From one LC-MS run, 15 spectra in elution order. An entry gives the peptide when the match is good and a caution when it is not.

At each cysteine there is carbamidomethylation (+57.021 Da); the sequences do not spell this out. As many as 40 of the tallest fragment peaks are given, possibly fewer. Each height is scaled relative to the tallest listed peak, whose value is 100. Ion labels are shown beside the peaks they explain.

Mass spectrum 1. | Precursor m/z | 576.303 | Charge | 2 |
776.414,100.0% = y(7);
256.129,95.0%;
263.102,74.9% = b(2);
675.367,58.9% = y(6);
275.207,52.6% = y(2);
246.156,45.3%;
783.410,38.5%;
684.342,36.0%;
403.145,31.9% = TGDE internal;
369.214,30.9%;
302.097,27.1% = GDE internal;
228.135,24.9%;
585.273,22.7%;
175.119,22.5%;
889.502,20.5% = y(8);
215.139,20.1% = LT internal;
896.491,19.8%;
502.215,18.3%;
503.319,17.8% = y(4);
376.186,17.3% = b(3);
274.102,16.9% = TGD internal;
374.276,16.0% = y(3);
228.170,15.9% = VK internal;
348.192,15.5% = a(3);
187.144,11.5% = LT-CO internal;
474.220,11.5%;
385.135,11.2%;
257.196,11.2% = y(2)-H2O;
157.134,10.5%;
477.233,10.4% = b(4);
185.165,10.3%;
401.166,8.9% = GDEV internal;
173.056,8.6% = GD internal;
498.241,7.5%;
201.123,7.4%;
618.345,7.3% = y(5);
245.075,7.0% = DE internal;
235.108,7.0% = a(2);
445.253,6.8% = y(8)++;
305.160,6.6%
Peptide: [Formyl]-YALTGDEVKK
Estimated probability: 85%
Next best: something else - 15%
Intensity explained: 57% | Order not shown by the fragments: Y1-A2

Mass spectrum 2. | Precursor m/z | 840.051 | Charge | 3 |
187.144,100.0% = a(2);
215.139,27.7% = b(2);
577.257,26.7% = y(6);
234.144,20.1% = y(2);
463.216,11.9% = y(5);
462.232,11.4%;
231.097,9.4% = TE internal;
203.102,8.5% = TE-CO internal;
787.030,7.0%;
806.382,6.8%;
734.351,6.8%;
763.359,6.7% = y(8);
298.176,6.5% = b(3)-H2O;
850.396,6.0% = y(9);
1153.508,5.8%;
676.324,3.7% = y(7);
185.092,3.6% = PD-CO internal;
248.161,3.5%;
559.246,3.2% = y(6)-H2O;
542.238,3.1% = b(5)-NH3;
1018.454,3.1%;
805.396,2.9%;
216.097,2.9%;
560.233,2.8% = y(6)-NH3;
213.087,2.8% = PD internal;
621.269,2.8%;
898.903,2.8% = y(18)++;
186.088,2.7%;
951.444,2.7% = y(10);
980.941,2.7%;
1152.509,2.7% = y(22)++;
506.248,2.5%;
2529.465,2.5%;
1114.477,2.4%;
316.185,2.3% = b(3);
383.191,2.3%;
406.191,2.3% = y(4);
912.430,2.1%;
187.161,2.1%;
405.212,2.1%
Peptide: TLTENYAARPDGDYTSSVNGGN[Deamidated]SK
Estimated probability: 60%
Next best: TLTENYAARPDGDYTSSVN[Deamidated]GGNSK - 25%
Too few site-determining ions to place the modification firmly.

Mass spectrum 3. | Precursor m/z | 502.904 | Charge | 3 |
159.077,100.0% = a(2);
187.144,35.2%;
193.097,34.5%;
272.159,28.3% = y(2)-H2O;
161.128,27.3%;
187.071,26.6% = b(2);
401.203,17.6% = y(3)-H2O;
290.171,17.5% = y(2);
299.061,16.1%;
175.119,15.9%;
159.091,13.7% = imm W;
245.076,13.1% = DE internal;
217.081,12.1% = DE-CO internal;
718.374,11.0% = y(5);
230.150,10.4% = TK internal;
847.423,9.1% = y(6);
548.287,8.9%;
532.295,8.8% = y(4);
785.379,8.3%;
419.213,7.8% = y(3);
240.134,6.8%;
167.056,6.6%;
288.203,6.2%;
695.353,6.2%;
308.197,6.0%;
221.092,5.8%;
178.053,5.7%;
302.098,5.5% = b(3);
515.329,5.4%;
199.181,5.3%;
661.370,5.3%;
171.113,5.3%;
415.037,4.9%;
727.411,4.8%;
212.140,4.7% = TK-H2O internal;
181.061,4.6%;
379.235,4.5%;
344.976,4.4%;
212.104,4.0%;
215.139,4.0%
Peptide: DADETKEWIEE[Methyl]K
Estimated probability: 60%
Next best: DADETKEWIEEK[Methyl] - 30%
Too few site-determining ions to place the modification firmly.

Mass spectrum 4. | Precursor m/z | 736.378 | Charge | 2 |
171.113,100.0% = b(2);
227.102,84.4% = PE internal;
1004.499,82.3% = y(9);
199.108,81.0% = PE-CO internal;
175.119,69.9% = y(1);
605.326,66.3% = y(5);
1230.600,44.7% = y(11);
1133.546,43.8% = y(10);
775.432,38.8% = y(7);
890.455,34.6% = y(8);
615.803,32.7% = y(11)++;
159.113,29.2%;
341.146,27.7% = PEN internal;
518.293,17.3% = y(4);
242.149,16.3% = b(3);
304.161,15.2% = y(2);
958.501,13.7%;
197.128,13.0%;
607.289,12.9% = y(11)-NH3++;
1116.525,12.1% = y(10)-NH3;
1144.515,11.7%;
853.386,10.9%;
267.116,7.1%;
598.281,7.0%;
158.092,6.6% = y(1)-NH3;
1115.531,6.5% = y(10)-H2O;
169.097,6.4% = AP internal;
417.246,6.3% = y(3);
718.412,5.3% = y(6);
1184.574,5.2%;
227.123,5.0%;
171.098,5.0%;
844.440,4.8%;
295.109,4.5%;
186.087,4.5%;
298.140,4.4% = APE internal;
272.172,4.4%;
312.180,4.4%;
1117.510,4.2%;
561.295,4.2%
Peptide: LGAPENS[Formyl]GISTLER
Estimated probability: 90%
Intensity explained: 85% | Order not shown by the fragments: L1-G2

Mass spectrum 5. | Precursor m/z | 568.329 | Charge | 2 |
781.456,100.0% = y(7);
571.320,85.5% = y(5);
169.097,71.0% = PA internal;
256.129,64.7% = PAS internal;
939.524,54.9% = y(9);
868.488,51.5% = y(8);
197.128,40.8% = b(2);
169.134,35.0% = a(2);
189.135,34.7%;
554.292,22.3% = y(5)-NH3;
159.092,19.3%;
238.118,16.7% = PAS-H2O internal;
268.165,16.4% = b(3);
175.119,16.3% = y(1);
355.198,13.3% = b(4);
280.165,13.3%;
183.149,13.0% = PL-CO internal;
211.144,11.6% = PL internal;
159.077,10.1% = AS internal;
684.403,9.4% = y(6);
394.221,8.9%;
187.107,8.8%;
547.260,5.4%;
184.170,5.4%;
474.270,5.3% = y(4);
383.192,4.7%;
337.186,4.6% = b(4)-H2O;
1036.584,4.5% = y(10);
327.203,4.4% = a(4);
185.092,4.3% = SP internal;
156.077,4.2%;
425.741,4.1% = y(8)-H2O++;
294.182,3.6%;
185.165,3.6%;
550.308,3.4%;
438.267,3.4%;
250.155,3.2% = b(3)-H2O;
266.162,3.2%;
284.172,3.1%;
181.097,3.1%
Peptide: VPASPLPGLD[Methyl]R
Estimated probability: 55%
Next best: VPASPLPGLDR[Methyl] - 35%
Too few site-determining ions to place the modification firmly.

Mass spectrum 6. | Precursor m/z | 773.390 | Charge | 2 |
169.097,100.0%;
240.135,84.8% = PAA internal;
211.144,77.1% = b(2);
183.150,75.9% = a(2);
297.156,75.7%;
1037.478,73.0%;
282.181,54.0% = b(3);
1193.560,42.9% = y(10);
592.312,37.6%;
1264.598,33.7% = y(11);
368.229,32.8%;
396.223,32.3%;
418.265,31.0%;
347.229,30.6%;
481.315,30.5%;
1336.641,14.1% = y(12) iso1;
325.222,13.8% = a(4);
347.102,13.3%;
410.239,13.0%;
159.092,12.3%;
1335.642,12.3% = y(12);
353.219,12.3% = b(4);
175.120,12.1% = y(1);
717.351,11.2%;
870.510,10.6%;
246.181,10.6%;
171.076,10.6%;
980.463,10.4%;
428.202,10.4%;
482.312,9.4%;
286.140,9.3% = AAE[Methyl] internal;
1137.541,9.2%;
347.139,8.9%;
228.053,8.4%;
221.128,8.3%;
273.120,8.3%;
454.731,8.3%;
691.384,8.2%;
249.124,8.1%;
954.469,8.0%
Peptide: LPAAAE[Methyl]QNKDTAM[Oxidation]R
Estimated probability: 15%
Next best: LPAAAEQNKD[Methyl]TAM[Oxidation]R - 10%; LPAAAEQNK[Methyl]DTAM[Oxidation]R - 10%; something else - 65%
Too few site-determining ions to place the modification firmly.

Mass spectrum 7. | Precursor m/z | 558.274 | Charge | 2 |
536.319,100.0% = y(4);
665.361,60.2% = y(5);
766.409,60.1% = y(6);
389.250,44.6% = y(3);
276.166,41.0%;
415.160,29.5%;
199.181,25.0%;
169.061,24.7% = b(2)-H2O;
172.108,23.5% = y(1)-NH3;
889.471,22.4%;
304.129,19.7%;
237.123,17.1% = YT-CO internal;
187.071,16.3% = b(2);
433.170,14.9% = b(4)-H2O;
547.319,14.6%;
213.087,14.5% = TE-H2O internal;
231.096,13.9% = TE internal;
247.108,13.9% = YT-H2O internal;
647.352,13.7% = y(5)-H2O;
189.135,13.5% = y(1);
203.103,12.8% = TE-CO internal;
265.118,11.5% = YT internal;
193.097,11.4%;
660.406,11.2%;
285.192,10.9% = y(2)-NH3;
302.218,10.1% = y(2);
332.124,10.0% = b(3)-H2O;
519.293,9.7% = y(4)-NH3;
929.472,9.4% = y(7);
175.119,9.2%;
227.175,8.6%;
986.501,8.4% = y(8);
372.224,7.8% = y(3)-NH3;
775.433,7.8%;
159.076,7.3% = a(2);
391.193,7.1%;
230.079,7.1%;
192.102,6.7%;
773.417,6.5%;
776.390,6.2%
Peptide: EGYTEFSLR[Methyl]
Estimated probability: 90%
Intensity explained: 69% | Order not shown by the fragments: none

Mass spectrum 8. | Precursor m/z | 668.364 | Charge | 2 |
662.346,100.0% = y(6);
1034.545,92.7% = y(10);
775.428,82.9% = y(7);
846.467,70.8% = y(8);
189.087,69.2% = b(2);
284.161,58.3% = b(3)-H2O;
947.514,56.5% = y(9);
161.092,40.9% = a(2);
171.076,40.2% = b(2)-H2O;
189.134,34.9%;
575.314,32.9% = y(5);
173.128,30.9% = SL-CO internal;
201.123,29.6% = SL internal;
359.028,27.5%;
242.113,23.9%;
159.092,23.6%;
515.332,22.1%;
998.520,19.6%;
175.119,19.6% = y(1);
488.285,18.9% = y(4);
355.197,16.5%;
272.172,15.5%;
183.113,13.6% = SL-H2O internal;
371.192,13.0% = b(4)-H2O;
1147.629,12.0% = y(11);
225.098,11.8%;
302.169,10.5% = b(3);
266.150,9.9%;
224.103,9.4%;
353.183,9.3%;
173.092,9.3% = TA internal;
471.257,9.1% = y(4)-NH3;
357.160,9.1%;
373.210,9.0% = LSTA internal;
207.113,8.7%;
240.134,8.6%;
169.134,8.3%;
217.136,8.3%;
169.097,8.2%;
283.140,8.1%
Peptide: TSLSTALSSGLE[Methyl]R
Estimated probability: 55%
Next best: TSLSTALSSGLER[Methyl] - 30%
Too few site-determining ions to place the modification firmly.

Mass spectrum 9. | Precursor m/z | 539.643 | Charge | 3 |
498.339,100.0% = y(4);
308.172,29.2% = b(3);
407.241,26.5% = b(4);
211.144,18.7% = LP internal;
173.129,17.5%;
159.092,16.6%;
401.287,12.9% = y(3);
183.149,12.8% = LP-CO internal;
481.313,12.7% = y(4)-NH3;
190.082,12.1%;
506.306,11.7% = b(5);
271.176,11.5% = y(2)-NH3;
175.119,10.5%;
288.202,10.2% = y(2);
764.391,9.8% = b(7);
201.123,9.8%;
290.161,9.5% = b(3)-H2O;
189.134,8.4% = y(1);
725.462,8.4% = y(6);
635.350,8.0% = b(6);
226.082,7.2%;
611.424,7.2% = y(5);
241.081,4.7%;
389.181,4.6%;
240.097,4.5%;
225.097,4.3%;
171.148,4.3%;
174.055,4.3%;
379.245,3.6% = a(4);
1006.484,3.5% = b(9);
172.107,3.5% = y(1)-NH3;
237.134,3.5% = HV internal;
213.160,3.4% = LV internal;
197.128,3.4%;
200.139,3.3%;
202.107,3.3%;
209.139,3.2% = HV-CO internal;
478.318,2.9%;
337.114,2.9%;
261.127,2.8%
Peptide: GIHVVEEQNLPLVR[Methyl]
Estimated probability: 90%
Intensity explained: 73% | Order not shown by the fragments: G1-H3

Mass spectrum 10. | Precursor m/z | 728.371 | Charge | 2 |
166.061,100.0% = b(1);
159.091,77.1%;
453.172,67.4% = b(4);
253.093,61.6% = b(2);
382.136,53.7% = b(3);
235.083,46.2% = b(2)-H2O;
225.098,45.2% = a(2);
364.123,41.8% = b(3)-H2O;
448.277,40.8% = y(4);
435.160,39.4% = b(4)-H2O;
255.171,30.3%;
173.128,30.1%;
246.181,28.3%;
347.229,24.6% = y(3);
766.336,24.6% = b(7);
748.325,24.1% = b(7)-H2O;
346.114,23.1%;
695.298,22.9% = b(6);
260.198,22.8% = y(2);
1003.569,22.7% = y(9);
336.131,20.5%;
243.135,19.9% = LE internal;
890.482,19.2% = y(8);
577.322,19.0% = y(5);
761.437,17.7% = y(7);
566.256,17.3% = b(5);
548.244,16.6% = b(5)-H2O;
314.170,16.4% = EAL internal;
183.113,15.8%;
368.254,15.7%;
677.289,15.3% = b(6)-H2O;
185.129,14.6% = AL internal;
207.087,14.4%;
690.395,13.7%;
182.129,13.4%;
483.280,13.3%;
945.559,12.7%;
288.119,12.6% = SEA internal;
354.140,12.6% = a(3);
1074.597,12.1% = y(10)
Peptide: [Formyl]-HSEALEALETSIK
Estimated probability: 90%
Intensity explained: 73% | Order not shown by the fragments: I12-K13

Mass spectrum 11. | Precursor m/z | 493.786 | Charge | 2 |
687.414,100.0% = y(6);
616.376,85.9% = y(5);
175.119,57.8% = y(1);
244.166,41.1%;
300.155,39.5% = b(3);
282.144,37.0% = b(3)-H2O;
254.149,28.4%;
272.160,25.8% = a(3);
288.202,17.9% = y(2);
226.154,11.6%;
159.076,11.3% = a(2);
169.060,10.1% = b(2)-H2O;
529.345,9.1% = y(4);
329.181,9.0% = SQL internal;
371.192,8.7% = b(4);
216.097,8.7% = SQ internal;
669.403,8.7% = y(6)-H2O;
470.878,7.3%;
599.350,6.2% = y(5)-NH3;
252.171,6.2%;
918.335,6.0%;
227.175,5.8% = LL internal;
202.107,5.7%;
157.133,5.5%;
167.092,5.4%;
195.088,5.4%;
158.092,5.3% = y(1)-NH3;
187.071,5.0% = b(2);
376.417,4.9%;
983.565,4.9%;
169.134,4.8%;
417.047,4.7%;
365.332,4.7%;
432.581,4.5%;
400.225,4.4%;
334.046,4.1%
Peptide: [Formyl]-GTLASQLLR
Estimated probability: 85%
Next best: something else - 15%
Intensity explained: 74% | Order not shown by the fragments: G1-T2, Q6-L7

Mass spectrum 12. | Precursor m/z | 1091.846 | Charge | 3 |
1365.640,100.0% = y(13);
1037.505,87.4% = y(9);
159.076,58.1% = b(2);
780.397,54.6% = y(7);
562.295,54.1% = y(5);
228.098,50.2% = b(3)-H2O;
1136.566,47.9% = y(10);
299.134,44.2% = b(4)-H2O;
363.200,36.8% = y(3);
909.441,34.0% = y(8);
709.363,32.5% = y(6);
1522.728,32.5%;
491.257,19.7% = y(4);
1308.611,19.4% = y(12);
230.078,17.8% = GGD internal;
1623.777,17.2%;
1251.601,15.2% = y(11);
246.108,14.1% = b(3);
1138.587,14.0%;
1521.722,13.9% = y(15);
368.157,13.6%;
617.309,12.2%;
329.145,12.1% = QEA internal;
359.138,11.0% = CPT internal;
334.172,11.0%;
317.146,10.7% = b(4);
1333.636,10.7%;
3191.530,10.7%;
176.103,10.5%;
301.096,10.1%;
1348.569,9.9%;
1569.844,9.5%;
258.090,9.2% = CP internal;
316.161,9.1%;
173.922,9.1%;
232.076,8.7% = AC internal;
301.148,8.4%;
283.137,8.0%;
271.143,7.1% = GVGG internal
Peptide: SASACPTPTHTPQDSLTGVGGDVQEAFAQSSR[Methyl]
Estimated probability: 40%
Next best: something else - 60%

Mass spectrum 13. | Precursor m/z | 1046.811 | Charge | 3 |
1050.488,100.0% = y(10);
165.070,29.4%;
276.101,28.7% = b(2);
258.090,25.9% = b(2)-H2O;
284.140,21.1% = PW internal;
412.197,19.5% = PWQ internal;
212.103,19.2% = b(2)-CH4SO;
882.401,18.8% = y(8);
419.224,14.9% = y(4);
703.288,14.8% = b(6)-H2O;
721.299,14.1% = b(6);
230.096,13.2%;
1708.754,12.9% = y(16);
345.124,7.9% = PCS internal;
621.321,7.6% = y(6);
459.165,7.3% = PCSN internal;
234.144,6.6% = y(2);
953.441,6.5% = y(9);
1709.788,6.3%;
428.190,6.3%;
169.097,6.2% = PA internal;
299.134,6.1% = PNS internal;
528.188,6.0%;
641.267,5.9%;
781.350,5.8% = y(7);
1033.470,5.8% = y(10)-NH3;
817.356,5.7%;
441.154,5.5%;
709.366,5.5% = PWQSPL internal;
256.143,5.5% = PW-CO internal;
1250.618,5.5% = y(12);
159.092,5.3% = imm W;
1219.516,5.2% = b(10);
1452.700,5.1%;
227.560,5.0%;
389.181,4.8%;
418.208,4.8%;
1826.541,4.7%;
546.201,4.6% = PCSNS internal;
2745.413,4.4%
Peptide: M[Oxidation]QPNSFPWQSPLPCSNSLPATCTTGQSK with an M+1 precursor
Estimated probability: 90%
Intensity explained: 78% | Order not shown by the fragments: M1-Q2, P3-F6, P7-S10, P11-L12, P13-N16, S17-L18, G25-Q26, S27-K28

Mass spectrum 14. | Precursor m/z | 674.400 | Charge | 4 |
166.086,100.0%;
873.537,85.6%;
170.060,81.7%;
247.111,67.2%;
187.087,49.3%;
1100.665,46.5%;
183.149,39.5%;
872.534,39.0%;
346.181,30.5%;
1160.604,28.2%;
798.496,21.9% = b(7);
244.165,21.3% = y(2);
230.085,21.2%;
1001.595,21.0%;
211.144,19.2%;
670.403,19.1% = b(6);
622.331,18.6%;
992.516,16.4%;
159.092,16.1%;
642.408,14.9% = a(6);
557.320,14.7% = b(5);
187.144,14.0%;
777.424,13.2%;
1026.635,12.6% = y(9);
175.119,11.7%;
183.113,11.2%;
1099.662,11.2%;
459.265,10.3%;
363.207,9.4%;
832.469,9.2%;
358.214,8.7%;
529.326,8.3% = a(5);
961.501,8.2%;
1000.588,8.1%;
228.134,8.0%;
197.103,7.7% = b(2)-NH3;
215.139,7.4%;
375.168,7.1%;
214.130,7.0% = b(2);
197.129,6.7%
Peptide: GRPFVIKPISSPLM[Oxidation]KPLLVFVNPK with an M+1 precursor
Estimated probability: 85%
Next best: something else - 15%
Intensity explained: 13% | Order not shown by the fragments: G1-R2, P3-V5, P8-K15, P16-N22, P23-K24

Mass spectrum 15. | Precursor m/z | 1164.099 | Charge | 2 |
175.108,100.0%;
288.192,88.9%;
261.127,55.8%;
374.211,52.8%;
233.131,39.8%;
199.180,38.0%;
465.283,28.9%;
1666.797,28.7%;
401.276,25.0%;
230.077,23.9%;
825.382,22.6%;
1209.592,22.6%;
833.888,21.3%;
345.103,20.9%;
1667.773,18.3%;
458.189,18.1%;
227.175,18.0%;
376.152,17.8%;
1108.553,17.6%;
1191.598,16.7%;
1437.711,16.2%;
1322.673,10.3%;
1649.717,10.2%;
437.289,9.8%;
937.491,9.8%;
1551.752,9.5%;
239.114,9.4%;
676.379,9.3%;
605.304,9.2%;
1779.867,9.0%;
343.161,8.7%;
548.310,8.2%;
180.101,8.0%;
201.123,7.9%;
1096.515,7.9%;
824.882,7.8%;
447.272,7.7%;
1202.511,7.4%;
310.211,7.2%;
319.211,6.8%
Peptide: none found

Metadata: Species sampled: Mus musculus. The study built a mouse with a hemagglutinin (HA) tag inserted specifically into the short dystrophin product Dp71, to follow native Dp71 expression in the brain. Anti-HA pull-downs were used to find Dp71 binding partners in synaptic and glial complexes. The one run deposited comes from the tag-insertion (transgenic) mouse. Protease: trypsin. Instrument: Q Exactive (fragmentation by HCD).